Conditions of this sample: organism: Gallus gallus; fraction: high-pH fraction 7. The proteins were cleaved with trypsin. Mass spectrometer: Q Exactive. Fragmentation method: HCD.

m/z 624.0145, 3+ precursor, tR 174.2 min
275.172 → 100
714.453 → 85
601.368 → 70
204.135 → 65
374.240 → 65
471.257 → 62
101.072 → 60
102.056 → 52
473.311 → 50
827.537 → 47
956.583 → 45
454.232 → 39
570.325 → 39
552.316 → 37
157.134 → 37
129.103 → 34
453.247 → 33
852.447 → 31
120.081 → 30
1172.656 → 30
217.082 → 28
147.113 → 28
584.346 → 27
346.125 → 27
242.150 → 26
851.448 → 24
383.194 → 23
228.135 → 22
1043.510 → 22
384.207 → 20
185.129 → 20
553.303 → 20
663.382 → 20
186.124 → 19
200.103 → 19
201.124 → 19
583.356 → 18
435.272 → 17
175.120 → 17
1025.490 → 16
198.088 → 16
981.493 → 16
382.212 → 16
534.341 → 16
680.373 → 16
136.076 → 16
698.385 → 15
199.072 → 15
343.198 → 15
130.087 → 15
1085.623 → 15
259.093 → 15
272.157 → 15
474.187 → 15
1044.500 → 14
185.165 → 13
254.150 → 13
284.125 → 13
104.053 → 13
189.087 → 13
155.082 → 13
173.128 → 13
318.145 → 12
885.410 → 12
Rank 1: QASLAVQSEELLQVVAGK, 99%
PTMs: none; Molecular formula: C81H140N22O28; Theoretical neutral mass: 1869.0207 Da; Mass error: +0.5 ppm; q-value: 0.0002; Taxon: Gallus gallus; Neutral mass: 1869.022 Da; Residues whose order the peaks leave open: Q1-A2, S3-A5
Peak labels: 101.072 = a1; 102.056 = imm E; 129.103 = y1-H2O; 130.087 = y1-NH3; 147.113 = y1; 157.134 = LA-CO internal; 173.128 = SL-CO internal; 185.129 = LA internal; 186.124 = y2-H2O; 189.087 = SE-CO internal; 199.072 = SE-H2O internal; 200.103 = b2; 201.124 = SL internal; 204.135 = y2; 217.082 = SE internal; 228.135 = VQ internal; 242.150 = LQ internal; 259.093 = EE internal; 275.172 = y3; 343.198 = ASLA internal; 346.125 = SEE internal; 374.240 = y4; 382.212 = b4-H2O; 383.194 = b4-NH3; 453.247 = b5-H2O; 454.232 = b5-NH3; 471.257 = b5; 473.311 = y5; 474.187 = QSEE internal; 552.316 = b6-H2O; 553.303 = b6-NH3; 570.325 = b6; 584.346 = y6-NH3; 601.368 = y6; 680.373 = b7-H2O; 698.385 = b7; 714.453 = y7; 827.537 = y8; 956.583 = y9; 1025.490 = b10-H2O; 1043.510 = b10; 1085.623 = y10; 1172.656 = y11